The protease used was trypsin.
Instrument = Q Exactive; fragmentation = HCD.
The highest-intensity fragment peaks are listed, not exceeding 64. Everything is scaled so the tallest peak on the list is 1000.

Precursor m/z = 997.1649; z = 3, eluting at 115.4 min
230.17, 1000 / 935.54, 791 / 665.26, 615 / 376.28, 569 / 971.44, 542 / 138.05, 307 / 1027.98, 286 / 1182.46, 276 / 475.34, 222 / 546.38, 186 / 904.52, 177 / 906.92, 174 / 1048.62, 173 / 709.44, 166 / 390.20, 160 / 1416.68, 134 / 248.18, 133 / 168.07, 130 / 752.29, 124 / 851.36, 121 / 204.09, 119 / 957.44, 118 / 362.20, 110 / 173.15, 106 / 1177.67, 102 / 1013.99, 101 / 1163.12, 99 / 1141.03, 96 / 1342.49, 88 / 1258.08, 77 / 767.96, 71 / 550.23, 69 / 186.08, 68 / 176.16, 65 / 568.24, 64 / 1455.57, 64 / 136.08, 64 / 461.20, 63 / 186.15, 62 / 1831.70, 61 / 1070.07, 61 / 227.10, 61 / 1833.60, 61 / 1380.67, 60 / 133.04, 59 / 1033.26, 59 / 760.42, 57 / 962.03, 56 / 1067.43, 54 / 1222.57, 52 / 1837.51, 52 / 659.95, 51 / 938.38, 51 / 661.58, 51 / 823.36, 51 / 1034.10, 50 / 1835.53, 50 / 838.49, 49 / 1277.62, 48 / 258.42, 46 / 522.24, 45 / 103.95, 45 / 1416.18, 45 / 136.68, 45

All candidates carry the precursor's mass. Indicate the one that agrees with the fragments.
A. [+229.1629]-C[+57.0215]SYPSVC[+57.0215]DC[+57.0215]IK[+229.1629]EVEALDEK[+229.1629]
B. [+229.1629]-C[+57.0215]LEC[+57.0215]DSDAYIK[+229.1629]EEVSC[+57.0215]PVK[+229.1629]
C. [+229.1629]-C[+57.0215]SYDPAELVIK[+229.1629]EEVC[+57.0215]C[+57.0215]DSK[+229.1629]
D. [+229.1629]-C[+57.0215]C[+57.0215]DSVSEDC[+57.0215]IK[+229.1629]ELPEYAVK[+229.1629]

D.

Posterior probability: 0.99
Peak assignments:
  376.28 y1+
  475.34 y2+
  546.38 y3+
  709.44 y4+
  838.49 y5+
  935.54 y6+
  1048.62 y7+
  1177.67 y8+
  767.96 y9++
  904.52 y11++
  962.03 y12++
  1070.07 y14++
  1163.12 y16++
  390.20 b1+
  550.23 b2+
  665.26 b3+
  752.29 b4+
  851.36 b5+
  938.38 b6+
  1067.43 b7+
  1182.46 b8+
  1342.49 b9+
  1455.57 b10+
  906.92 b11++
  971.44 b12++
  1027.98 b13++
  1141.03 b15++
  1222.57 b16++
  1258.08 b17++
  362.20 a1+
  522.24 a2+
  823.36 a5+
  227.10 PE internal
  461.20 PEYA internal
  760.42 C[+57.0215]IK[+229.1629]E internal
  133.04 immonium C(cam)
  136.08 immonium Y
  230.17 cleaved tag